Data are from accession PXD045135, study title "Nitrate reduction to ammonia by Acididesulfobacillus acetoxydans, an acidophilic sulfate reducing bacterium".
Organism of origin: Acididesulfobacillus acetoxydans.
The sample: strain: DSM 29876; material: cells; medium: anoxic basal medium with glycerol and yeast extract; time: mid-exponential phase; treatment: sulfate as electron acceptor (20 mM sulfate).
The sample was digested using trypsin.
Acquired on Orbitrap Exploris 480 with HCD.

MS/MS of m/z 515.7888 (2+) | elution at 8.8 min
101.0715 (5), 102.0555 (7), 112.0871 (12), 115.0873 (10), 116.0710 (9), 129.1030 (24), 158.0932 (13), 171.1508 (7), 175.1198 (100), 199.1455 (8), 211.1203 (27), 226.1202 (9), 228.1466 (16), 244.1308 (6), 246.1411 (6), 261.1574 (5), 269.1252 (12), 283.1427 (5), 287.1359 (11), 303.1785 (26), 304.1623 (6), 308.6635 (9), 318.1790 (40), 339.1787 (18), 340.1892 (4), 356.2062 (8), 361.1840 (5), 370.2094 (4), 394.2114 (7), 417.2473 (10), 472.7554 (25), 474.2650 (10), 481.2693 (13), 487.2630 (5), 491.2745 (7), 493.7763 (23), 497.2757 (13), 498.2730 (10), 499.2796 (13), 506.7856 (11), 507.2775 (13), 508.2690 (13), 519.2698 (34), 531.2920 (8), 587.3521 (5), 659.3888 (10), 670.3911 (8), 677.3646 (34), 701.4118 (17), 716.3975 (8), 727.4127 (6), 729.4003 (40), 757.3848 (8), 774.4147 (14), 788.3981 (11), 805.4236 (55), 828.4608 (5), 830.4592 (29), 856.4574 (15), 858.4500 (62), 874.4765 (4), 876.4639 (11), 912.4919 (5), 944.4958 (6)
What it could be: {"TGREILGER": "firm"}
Molecular formula: C42H75N15O15; Calculated monoisotopic mass: 1029.5567 Da; Precursor error: +6.1 ppm; Matched intensity: 24%; Cleavages seen: 6 of 8; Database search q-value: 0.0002; Species: Acididesulfobacillus acetoxydans; Observed mass: 1029.563 Da; Order not shown by the fragments: T1-R3
Matched peaks:
  102.0555 E immonium
  112.0871 R-NH3 immonium
  158.0932 y_1-NH3+
  175.1198 y_1+
  287.1359 y_2-NH3+
  304.1623 y_2+
  361.1840 y_3+
  474.2650 y_4+
  506.7856 p-H2O++
  507.2775 p-NH3++
  587.3521 y_5+
  670.3911 b_6+
  716.3975 y_6+
  727.4127 b_7+
  828.4608 a_8+
  856.4574 b_8+
  912.4919 y_8-NH3+
Probable co-eluting peptide: ARQYPLER [z=2] - b_2+ 228.1466, b_3+ 356.2062, y_3+ 417.2473, b_4+ 519.2698, y_5+ 677.3646, y_6+ 805.4236, b_7+ 858.4500